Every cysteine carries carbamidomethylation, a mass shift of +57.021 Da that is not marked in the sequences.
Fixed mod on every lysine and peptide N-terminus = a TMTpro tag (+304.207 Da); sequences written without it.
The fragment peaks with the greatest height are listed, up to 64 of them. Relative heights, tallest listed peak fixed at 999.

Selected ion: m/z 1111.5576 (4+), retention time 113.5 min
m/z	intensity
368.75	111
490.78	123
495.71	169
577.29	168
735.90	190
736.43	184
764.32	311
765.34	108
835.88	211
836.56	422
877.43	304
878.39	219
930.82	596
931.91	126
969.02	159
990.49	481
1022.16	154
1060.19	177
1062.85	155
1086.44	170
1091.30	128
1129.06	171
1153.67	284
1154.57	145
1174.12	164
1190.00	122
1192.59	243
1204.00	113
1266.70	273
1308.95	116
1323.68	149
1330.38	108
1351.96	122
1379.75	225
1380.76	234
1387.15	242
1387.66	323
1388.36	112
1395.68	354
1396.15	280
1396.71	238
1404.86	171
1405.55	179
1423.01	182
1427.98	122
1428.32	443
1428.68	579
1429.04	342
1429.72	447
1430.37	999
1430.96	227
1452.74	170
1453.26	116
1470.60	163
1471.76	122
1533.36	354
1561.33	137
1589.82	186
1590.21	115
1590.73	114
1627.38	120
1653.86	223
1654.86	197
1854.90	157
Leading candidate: SEENILYLLCNPWCKEDTVFMPDEDERK (99%)
Theoretical neutral mass: 4442.2054 Da | Matched intensity: 55% | Backbone bonds with an ion: 15 of 27 | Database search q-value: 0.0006 | Source protein: Protein-glutamine gamma-glutamyltransferase 4 (TGM4, A0A5F8AHV0) | Neutral mass: 4442.201 Da | Stretches of unproven order: S1-N4, C10-N11, P12-W13, K15-D17, T18-V19, P22-D23, E24-D25, E26-K28
Fragment matches: y3²⁺ 368.75 | y5²⁺ 490.78 | b6²⁺ 495.71 | b7²⁺ 577.29 | y9²⁺ 735.90 | y3 736.43 | b4 764.32 | b4 M+1 765.34 | y11²⁺ 835.88 | y15³⁺ 836.56 | b5 877.43 | b5 M+1 878.39 | y17³⁺ 930.82 | y18³⁺ or b13²⁺ 969.02 | b6 990.49 | y19³⁺ 1022.16 | y20³⁺ 1060.19 | b7 1153.67 | b7 M+1 1154.57 | y14²⁺ 1174.12 | y7 1192.59 | b8 1266.70 | y8 1323.68 | b9 1379.75 | b9 M+1 1380.76 | b17²⁺ 1387.66 | y17²⁺ 1395.68 | b18-H2O²⁺ 1428.68 | y18²⁺ or y9-H2O 1452.74 | y9 1470.60 | y9 M+1 1471.76 | b11 1653.86 | b11 M+1 1654.86

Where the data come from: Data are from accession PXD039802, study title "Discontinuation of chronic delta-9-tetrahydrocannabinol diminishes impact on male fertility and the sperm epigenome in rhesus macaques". Species: Macaca mulatta. Recorded for this sample: run type: fraction series; material: seminal fluid; mixed conditions: pre-THC, moderate THC, heavy THC and post-discontinuation samples plus pooled reference. Protein cleavage by trypsin. Note that the instrument was Orbitrap Fusion. MS2 resolution: low (0.5 m/z tolerance).